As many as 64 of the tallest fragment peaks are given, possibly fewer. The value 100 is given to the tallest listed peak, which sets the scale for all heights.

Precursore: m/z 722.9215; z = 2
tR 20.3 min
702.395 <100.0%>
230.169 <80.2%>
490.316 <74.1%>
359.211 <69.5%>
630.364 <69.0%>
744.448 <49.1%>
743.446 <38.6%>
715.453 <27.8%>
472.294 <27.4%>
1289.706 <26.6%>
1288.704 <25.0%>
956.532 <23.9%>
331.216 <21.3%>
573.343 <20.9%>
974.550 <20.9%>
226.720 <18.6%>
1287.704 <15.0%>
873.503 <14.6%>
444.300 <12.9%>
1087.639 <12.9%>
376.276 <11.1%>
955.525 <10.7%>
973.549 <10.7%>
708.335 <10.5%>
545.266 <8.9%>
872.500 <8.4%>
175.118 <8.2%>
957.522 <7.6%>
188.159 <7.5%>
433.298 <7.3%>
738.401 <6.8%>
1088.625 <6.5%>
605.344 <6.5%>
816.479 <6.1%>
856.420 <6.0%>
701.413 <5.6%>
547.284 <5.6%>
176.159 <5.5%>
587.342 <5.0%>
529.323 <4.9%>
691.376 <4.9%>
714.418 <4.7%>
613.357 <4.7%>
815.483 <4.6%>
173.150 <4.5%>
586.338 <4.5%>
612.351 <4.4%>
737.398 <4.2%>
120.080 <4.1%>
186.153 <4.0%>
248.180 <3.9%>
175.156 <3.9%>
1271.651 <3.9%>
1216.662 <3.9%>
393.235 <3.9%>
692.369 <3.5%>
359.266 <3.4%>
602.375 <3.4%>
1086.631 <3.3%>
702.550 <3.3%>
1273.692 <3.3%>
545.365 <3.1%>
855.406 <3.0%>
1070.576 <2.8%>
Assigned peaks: 376.276 (y1 +K[TMT6plex]) | 433.298 (y2 +G) | 490.316 (y3 +G) | 605.344 (y4 +D) | 702.395 (y5 +P) | 815.483 (y6 +I) | 872.500 (y7 +G) | 973.549 (y8 +T) | 1086.631 (y9 +I) | 359.211 (b1 +[TMT6plex]-E) | 472.294 (b2 +I) | 573.343 (b3 +T) | 630.364 (b4 +G) | 743.446 (b5 +I) | 955.525 (b7 +PD) | 612.351 (b4-18) | 331.216 (a1) | 444.300 (a2) | 602.375 (a4) | 715.453 (a5) | 230.169 (whole tag)
Proposed peptide: [TMT6plex]-EITGIPDGGK[TMT6plex] (0.99)
Mods: a TMT 6/10/11-plex tag on the N-terminus and a TMT 6/10/11-plex tag on K10 | Explained intensity: 62% | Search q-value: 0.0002 | Precursor neutral mass: 1443.828 Da

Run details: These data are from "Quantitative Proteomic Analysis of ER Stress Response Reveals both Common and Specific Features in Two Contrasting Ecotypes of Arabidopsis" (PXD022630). Sample species: Arabidopsis thaliana. Sample details: material: whole seedlings. Proteins were proteolysed with trypsin. Run on Q Exactive, fragmented with HCD.